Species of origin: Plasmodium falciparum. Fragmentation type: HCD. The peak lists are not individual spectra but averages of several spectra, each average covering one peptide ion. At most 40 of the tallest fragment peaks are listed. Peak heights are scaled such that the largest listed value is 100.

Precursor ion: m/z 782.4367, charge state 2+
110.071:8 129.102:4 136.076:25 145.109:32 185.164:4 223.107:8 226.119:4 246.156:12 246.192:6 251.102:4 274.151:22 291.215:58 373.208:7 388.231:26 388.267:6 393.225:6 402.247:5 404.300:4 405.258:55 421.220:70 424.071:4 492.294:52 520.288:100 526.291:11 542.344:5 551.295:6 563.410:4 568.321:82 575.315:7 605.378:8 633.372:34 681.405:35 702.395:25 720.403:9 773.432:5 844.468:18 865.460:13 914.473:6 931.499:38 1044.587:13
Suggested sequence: (+144.10)-EFVISYLYNK(+144.10)
Confidence: firm
Calculated mass: 1562.8588 Da
Fragment assignments: 291.215 y1; 405.258 y2; 568.321 y3; 681.405 y4; 844.468 y5; 931.499 y6; 1044.587 y7; 274.151 b1; 421.220 b2; 520.288 b3; 633.372 b4; 720.403 b5; 388.231 y2-NH3; 551.295 y3-NH3; 914.473 y6-NH3; 702.395 b5-H2O; 865.460 b6-H2O; 246.156 a1; 393.225 a2; 492.294 a3; 605.378 a4; 773.432 p-H2O++; 223.107 SY-CO internal; 251.102 SY internal; 136.076 imm. Y; 145.109 tag ion